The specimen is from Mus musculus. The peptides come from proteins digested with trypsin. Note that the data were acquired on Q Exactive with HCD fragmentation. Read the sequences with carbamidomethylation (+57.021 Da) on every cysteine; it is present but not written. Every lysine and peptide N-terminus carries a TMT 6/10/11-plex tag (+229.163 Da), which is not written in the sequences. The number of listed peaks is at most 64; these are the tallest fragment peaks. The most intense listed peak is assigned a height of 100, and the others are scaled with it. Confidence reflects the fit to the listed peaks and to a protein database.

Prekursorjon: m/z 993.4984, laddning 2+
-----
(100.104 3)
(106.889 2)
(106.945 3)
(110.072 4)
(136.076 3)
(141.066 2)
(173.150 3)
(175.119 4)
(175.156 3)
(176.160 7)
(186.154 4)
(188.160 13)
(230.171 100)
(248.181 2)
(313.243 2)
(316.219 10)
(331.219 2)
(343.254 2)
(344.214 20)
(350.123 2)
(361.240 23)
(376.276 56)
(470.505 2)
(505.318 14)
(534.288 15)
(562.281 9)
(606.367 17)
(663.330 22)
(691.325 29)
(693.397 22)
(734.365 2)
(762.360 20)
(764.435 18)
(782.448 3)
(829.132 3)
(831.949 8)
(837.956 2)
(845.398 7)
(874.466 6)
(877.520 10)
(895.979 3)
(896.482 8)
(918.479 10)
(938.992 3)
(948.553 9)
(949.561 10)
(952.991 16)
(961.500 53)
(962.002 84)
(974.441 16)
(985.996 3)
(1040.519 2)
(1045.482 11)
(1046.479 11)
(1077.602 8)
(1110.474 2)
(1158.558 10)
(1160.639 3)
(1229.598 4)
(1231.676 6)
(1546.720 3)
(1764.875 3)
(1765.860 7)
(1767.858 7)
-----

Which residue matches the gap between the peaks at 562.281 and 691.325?
gap=129.044; residue=glutamate (E); residue mass=129.043

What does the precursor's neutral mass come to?
Multiplying (m/z − 1.00728) by 2 gives a neutral mass of 1984.982 Da.

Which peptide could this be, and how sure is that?
NW[+31.9898]EAM[+15.9949]EALASTEK [highly likely]

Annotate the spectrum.
- 230.171: intact tag
- 316.219: a1
- 344.214: b1
- 376.276: y1
- 505.318: y2
- 534.288: a2
- 562.281: b2
- 606.367: y3
- 663.330: a3
- 691.325: b3
- 693.397: y4
- 734.365: a4
- 762.360: b4
- 764.435: y5
- 845.398: b5-CH4SO
- 877.520: y6
- 948.553: y7
- 949.561: y7 isotope
- 961.500: p-CH4SO++
- 962.002: p-CH4SO++ isotope
- 974.441: b6-CH4SO
- 1045.482: b7-CH4SO
- 1046.479: b7-CH4SO isotope
- 1077.602: y8
- 1158.558: b8-CH4SO
- 1160.639: y9-CH4SO
- 1229.598: b9-CH4SO
- 1231.676: y10-CH4SO
- 1546.720: b12-CH4SO

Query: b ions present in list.
b1, b2, b3 and b4.

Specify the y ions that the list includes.
y1, y2, y3, y4, y5, y6, y7 and y8.

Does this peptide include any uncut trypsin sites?
Missed cleavages: none.